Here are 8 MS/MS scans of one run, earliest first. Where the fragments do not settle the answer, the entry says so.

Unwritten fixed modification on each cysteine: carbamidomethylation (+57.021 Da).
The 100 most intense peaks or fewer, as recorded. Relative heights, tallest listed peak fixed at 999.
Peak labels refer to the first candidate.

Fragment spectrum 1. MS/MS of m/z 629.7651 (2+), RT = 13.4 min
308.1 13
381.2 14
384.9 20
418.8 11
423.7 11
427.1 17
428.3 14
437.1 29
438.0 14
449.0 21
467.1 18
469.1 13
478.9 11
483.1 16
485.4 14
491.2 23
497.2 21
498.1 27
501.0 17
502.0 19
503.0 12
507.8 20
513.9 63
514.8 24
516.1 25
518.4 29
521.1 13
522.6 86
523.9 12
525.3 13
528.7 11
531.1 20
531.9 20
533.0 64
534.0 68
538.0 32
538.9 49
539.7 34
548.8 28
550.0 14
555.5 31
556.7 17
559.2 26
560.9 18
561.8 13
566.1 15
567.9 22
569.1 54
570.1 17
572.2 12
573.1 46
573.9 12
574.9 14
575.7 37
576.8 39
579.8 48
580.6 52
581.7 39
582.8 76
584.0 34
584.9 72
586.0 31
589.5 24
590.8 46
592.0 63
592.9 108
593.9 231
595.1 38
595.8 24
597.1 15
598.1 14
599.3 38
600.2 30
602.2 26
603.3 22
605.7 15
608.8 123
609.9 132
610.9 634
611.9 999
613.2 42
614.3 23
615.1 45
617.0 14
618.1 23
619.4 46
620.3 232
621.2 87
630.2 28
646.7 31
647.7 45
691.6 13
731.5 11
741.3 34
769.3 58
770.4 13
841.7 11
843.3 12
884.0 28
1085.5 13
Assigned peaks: -
Proposed peptides: no reliable match

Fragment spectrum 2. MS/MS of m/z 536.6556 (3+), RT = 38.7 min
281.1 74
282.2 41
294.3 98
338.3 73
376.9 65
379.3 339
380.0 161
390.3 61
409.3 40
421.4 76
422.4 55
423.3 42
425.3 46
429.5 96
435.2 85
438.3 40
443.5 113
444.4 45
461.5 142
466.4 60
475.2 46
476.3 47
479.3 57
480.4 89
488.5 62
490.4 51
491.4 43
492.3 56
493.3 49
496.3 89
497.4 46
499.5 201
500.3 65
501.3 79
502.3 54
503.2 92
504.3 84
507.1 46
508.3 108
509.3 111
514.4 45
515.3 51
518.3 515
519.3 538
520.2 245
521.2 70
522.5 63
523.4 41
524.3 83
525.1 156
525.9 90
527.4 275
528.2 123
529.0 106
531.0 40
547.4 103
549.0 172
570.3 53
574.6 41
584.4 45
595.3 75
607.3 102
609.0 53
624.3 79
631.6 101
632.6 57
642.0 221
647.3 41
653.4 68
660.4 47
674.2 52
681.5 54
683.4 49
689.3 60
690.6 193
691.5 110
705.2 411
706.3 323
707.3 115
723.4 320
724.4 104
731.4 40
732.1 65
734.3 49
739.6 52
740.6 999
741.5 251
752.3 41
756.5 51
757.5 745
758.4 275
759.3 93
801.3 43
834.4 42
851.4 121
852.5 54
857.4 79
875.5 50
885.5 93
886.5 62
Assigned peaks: 547.4 is y5 | 660.4 is y6 | 757.5 is y7 | 379.3 is y7(2+) | 885.5 is y8 | 443.5 is y8(2+) | 705.2 is y12(2+) | 740.6 is y13(2+) | 624.3 is b5 | 723.4 is b6 | 851.4 is b7 | 607.3 is b5-NH3 | 631.6 is y11(2+) or b11(2+) | 724.4 is b6 iso1 | 758.4 is y7 iso1 | 852.5 is b7 iso1 | 886.5 is y8 iso1
Proposed peptides:
- KAFNYVKPISLLSK	98%
Modified residues: none; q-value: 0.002; Residues whose order the peaks leave open: F3-Y5, S10-K14

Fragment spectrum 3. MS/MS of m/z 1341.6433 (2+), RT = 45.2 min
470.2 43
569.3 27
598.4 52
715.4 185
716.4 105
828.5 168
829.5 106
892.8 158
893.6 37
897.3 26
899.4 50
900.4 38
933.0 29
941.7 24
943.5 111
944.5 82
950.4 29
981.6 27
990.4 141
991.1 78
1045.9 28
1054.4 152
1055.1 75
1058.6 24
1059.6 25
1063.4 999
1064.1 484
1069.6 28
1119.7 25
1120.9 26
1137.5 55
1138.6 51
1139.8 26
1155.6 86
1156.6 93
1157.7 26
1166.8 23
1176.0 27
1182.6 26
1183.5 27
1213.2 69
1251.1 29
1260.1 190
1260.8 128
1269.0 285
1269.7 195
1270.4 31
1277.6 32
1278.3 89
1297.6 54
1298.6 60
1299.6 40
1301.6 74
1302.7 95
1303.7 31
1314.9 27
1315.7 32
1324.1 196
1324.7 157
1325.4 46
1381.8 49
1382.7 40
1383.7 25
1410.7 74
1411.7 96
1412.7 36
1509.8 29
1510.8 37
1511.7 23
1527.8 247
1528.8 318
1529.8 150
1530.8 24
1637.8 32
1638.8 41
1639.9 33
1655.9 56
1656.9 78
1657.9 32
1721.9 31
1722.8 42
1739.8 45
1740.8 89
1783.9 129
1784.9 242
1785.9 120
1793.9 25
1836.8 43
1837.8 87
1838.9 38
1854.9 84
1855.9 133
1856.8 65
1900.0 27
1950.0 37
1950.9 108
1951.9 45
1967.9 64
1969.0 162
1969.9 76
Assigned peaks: 715.4 is y7 | 828.5 is y8 | 943.5 is y9 | 1058.6 is y10 | 1301.6 is y12 | 1527.8 is y14 | 1655.9 is y15 | 1783.9 is y16 | 892.8 is y16(2+) | 1063.4 is y19(2+) | 899.4 is b8 | 1155.6 is b10 | 1381.8 is b12 | 1739.8 is b15 | 1854.9 is b16 | 1967.9 is b17 | 1509.8 is y14-H2O | 1510.8 is y14-NH3 | 1637.8 is y15-H2O | 1638.8 is y15-NH3 | 1137.5 is b10-H2O | 1721.9 is b15-H2O | 1722.8 is b15-NH3 | 1836.8 is b16-H2O | 1837.8 is b16-NH3 | 1950.0 is b17-H2O | 1950.9 is b17-NH3 | 1410.7 is a13 | 716.4 is y7 iso1 | 829.5 is y8 iso1 | 944.5 is y9 iso1 | 1382.7 is b12 iso1 | 1511.7 is y14-NH3 iso1 | 1639.9 is y15-NH3 iso1 | 1838.9 is b16-NH3 iso1 | 1951.9 is b17-NH3 iso1
Proposed peptides:
- EEIADPEDKKPEGWDDIPATIADK	99%
Modified residues: none; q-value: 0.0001; Residues whose order the peaks leave open: E1-D5, P6-D8, P11-E12, G13-W14, P18-K24

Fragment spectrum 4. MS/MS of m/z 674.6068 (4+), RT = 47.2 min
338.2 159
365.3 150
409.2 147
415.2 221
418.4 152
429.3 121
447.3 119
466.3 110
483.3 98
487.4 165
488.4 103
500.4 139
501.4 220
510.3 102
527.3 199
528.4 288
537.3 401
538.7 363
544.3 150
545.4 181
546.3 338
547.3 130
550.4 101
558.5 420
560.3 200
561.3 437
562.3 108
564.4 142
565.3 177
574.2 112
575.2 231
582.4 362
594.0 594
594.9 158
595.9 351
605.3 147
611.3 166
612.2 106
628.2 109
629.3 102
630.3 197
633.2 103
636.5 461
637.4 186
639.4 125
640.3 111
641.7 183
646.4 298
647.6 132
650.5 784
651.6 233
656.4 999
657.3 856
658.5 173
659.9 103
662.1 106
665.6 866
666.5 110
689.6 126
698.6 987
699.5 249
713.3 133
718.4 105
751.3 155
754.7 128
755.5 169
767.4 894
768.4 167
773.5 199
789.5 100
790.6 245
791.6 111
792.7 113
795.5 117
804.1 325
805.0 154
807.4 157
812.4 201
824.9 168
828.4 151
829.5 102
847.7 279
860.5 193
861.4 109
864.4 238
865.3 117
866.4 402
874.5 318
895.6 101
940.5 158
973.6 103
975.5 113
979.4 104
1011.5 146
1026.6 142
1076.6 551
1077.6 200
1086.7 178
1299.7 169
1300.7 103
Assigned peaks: -
Proposed peptides: unidentified

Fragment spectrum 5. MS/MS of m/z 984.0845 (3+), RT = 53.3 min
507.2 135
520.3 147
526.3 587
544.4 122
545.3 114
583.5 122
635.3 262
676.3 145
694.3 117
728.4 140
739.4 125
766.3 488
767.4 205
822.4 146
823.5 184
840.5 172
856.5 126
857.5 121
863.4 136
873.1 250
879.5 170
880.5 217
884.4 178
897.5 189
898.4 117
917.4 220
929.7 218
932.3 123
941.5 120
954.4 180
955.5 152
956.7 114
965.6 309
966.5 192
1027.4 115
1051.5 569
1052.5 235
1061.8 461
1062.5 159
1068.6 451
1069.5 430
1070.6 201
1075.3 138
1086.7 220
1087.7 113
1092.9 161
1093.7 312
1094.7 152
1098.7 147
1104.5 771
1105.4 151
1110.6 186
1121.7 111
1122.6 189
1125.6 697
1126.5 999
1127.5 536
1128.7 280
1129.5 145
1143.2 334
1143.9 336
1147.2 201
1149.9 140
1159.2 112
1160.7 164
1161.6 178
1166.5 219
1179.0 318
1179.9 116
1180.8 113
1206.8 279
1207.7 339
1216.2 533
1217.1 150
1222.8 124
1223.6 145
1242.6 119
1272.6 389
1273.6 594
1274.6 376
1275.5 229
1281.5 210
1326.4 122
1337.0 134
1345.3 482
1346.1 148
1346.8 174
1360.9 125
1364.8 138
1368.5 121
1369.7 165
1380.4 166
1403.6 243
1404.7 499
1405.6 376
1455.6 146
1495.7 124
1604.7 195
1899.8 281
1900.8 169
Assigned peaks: 507.2 is y4 | 635.3 is y5 | 766.3 is y6 | 897.5 is y7 | 954.4 is y8 | 1051.5 is y9 | 526.3 is y9(2+) | 1166.5 is y10 | 1281.5 is y11 | 1368.5 is y12 | 1455.6 is y13 | 728.4 is y13(2+) | 873.1 is y16(2+) | 929.7 is y17(2+) | 1216.2 is y22(2+) | 1369.7 is y25(2+) | 520.3 is b5 | 863.4 is b8 | 1206.8 is b11 | 1364.8 is b13 | 1495.7 is b14 | 1899.8 is b18 | 1027.4 is b20(2+) | 1222.8 is b23(2+) | 1345.3 is b25(2+) | 879.5 is y7-H2O | 880.5 is y7-NH3 | 767.4 is y6 iso1 | 898.4 is y7 iso1 | 1052.5 is y9 iso1 | 1900.8 is b18 iso1
Proposed peptides:
- VLGSYPMDTELGTMSSDDPGMMQNMSR	99%
Modified residues: none; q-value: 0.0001; Residues whose order the peaks leave open: V1-L2, G3-Y5, P6-D8, T9-E10, G12-T13, N24-M25, S26-R27

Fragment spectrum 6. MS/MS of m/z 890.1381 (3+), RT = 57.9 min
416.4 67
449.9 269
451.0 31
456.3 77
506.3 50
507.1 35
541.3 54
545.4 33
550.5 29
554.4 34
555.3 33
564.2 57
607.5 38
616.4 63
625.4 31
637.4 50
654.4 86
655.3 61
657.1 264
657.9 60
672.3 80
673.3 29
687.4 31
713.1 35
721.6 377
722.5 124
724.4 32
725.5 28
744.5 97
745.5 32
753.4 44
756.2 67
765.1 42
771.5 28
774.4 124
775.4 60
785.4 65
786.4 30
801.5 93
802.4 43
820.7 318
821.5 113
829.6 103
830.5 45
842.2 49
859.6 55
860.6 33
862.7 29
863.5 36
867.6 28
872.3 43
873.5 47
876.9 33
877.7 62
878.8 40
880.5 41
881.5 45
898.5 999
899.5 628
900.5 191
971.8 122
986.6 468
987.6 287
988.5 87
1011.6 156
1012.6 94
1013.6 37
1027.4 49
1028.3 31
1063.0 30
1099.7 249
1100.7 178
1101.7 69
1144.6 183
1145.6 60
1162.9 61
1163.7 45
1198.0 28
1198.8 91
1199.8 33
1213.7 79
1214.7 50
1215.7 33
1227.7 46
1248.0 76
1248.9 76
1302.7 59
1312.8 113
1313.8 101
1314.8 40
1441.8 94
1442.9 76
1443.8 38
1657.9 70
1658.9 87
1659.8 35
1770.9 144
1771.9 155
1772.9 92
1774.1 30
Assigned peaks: 416.4 is y4 | 545.4 is y5 | 616.4 is y6 | 687.4 is y7 | 744.5 is y8 | 801.5 is y9 | 898.5 is y10 | 449.9 is y10(2+) | 1011.6 is y11 | 506.3 is y11(2+) | 1227.7 is y13 | 785.4 is y16(2+) | 842.2 is y17(2+) | 564.2 is b5 | 774.4 is b7 | 986.6 is b9 | 1099.7 is b10 | 1213.7 is b11 | 1312.8 is b12 | 657.1 is b12(2+) | 1441.8 is b13 | 721.6 is b13(2+) | 765.1 is b14(2+) | 1657.9 is b15 | 829.6 is b15(2+) | 1770.9 is b16 | 880.5 is y10-H2O | 881.5 is y10-NH3 | 820.7 is b15-H2O(2+) | 859.6 is a8 | 745.5 is y8 iso1 | 775.4 is b7 iso1 | 802.4 is y9 iso1 | 899.5 is y10 iso1 | 987.6 is b9 iso1 | 1012.6 is y11 iso1 | 1100.7 is b10 iso1 | 1214.7 is b11 iso1 | 1313.8 is b12 iso1 | 1442.9 is b13 iso1 | 1658.9 is b15 iso1 | 1771.9 is b16 iso1
Proposed peptides:
- [-17.0265]-QSLHDPLLVLNVESELPGGAAEAAVR	99%
Modified residues: cyclisation to pyroglutamate on the N-terminus; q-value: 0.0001; Residues whose order the peaks leave open: Q1-D5, P6-L7, L8-V9, A23-R26

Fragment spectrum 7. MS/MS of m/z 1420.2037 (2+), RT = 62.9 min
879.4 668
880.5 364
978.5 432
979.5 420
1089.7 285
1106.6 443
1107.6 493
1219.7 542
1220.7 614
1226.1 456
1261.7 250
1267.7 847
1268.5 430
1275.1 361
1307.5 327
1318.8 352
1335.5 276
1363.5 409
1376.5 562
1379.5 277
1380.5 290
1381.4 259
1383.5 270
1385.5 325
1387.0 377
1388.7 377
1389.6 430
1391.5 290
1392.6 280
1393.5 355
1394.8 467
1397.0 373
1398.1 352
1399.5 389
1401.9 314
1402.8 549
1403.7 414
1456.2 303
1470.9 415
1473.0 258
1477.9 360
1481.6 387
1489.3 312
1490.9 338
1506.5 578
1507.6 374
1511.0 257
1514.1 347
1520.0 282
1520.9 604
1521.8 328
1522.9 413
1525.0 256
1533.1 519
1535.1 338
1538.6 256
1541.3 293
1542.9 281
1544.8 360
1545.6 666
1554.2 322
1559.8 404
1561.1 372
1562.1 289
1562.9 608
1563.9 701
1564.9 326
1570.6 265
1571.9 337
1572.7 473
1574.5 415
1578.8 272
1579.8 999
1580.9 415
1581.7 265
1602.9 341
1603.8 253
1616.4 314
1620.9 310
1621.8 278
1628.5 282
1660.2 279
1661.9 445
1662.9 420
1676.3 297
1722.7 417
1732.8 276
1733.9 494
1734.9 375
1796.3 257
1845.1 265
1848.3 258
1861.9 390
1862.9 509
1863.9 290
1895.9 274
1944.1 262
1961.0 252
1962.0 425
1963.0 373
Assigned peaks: 879.4 is y7 | 1106.6 is y9 | 1219.7 is y10 | 1318.8 is y11 | 1562.9 is y13 | 1661.9 is y14 | 1732.8 is y15 | 1107.6 is b10 | 1620.9 is b15 | 1733.9 is b16 | 1961.0 is b18 | 1261.7 is y22-H2O(2+) | 1944.1 is b18-NH3 | 978.5 is y8 or b9 | 1089.7 is b10-H2O or y9-NH3 | 1861.9 is y16 or b17 | 880.5 is y7 iso1 | 1563.9 is y13 iso1 | 1621.8 is b15 iso1 | 1662.9 is y14 iso1 | 1734.9 is b16 iso1
Proposed peptides:
- SVLLTEDGYEAVEDVLQVTDLYDPR	90%
Modified residues: none; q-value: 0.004; Residues whose order the peaks leave open: S1-E10, E13-D14, Q17-V18, T19-R25

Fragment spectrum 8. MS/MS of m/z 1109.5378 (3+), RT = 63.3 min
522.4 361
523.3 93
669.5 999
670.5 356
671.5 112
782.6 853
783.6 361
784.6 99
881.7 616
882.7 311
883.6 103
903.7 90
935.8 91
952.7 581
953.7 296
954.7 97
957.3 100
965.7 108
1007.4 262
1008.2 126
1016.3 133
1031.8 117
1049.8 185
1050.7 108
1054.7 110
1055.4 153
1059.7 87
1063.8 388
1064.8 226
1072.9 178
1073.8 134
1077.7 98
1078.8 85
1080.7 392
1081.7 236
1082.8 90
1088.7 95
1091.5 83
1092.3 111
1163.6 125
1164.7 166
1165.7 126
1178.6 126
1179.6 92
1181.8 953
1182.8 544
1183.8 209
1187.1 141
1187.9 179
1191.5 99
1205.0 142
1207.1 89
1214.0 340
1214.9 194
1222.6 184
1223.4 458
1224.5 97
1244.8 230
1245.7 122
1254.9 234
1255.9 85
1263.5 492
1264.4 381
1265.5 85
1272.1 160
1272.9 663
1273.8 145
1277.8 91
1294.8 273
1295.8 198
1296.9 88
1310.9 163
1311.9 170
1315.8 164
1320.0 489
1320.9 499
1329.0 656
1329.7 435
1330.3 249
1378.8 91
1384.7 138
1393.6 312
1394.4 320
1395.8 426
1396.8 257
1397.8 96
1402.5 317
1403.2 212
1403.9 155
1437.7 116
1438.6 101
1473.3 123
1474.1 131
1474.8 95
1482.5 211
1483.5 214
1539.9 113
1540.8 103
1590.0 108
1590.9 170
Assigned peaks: -
Proposed peptides: unassigned

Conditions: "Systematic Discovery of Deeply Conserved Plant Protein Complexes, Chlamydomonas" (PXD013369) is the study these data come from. The material is from Chlamydomonas reinhardtii. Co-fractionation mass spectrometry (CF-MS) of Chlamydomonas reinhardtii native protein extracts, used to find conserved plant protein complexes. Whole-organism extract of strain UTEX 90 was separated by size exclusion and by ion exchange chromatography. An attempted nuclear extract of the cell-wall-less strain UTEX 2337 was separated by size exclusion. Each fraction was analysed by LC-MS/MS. Proteolysis was carried out with trypsin. Tandem mass spectra were obtained by CID. Expect fragment mass errors of up to 0.5 m/z.